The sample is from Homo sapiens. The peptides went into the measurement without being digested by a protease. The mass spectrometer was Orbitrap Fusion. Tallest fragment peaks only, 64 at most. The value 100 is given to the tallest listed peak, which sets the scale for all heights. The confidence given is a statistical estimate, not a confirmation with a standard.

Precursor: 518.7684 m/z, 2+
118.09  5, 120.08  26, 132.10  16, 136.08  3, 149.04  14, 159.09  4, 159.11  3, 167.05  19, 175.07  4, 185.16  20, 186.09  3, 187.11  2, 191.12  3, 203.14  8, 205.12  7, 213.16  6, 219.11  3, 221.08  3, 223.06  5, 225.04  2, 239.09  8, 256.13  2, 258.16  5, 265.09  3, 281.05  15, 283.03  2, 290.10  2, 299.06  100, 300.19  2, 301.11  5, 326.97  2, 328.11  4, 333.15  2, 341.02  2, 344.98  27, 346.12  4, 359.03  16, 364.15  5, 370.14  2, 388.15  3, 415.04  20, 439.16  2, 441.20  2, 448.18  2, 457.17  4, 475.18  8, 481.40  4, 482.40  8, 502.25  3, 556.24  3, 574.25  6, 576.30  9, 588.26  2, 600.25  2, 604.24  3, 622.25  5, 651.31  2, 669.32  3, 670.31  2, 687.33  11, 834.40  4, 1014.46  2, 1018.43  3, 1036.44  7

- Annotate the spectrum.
  * 120.08 = immonium F
* 185.16 = a_2
* 132.10 = y_1
* 687.33 = b_7
* 203.14 = y_2
* 213.16 = b_2
* 301.11 = internal DGQ
* 834.40 = b_8
* 502.25 = b_5
* 669.32 = b_7-H2O
* 388.15 = internal SDGQ
* 290.10 = internal SSD
* 300.19 = b_3
* 448.18 = internal DGQF
* 333.15 = internal GQF

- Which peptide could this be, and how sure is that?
  VISSDGQFAL (high, 99%)